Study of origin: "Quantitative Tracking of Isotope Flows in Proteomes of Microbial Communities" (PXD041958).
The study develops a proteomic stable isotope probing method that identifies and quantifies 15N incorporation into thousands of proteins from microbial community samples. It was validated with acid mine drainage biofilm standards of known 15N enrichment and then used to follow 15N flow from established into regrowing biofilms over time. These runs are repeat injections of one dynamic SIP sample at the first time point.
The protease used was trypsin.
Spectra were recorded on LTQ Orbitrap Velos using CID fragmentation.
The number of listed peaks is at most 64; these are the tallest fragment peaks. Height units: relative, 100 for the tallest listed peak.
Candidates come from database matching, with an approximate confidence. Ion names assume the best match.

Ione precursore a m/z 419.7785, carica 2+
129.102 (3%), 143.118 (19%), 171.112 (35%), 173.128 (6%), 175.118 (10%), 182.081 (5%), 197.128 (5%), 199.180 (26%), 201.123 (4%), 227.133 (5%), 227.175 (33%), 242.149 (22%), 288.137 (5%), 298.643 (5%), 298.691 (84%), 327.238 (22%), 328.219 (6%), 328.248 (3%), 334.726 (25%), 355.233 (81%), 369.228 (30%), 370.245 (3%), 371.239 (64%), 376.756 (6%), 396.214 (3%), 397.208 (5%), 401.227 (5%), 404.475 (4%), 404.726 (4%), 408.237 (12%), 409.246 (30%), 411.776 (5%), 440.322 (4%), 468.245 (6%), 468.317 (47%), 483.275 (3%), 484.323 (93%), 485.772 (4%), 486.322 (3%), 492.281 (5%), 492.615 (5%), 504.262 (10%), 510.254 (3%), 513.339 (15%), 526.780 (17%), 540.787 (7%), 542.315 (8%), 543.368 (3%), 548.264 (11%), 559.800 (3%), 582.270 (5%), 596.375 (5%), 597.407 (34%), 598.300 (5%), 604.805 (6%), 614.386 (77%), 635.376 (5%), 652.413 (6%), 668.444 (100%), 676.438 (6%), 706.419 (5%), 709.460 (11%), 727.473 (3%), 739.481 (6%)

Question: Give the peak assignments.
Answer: 175.12 is y1 | 371.24 is y3 | 484.32 is y4 | 597.41 is y5 | 668.44 is y6 | 334.73 is y6++ | 739.48 is y7 | 370.25 is y7++ | 171.11 is b2 | 242.15 is b3 | 355.23 is b4 | 468.32 is b5 | 143.12 is a2 | 327.24 is a4 | 440.32 is a5 | 197.13 is internal PV | 199.18 is internal IL-CO | 227.18 is internal IL

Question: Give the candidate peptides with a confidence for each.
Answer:
- VAAILPVR, 99%

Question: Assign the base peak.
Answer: The ion y6 gives the peak at m/z 668.444; it corresponds to the last 6 residues (AILPVR), charge 1+.

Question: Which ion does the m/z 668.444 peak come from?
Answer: m/z 668.444 is assigned as y6, that is, the last 6 residues (AILPVR), charge 1+.

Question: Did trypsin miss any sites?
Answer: Zero.

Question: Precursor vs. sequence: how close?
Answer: Expected m/z 419.7791; deviation -1.4 ppm.